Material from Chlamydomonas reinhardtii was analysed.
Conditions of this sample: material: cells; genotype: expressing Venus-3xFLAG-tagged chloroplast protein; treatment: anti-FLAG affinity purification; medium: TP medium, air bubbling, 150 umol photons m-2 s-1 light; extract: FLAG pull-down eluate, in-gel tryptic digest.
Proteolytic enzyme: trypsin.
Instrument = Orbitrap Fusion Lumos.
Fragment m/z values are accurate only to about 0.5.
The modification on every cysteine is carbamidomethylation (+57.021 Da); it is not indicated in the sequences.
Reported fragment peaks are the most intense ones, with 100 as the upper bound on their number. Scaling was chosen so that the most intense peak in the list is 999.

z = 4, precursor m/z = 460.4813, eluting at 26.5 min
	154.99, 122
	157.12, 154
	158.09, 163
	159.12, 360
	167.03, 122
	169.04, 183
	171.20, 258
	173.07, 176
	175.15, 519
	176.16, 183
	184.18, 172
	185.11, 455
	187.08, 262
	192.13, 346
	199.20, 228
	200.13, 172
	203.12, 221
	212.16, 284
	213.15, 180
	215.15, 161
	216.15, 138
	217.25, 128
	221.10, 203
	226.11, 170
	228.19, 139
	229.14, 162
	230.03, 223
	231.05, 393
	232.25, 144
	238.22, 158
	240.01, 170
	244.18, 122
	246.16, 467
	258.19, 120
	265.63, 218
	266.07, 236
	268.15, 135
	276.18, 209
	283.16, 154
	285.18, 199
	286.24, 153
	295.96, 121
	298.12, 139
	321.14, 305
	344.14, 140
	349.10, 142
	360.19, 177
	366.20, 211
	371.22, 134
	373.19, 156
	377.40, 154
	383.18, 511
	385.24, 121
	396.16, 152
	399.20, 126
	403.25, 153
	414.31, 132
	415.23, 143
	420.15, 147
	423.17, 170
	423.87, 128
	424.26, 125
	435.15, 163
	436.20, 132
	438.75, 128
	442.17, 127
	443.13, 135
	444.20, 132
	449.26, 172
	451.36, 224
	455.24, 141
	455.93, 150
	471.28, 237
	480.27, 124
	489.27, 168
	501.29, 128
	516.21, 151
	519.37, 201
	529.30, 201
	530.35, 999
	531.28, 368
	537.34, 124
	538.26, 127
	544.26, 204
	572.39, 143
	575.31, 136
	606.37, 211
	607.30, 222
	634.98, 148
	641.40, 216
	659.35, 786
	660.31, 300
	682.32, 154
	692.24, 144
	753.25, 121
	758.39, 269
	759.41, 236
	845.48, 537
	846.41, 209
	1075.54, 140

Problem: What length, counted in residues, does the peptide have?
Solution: A total of 16 residues.

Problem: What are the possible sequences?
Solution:
1. QTASTKFTESVEFHAR | 99%

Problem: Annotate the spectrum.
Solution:
m/z 175.15: y1
m/z 246.16: y2
m/z 383.18: y3
m/z 192.13: y3++
m/z 530.35: y4
m/z 659.35: y5
m/z 758.39: y6
m/z 845.48: y7
m/z 1075.54: y9
m/z 538.26: y9++
m/z 230.03: b2
m/z 489.27: b5
m/z 157.12: y1-H2O
m/z 158.09: y1-NH3
m/z 228.19: y2-H2O
m/z 229.14: y2-NH3
m/z 366.20: y3-NH3
m/z 212.16: b2-H2O
m/z 283.16: b3-H2O
m/z 471.28: b5-H2O
m/z 531.28: y4 iso1
m/z 660.31: y5 iso1
m/z 846.41: y7 iso1

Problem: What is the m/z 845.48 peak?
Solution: Ion y7 is the peak at m/z 845.48: the last 7 residues (SVEFHAR), charge 1+.

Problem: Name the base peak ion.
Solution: The peak at m/z 530.35 is assigned to y4, which represents the last 4 residues (FHAR), charge 1+.

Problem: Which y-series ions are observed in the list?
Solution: y1, y2, y3, y4, y5, y6, y7 and y9.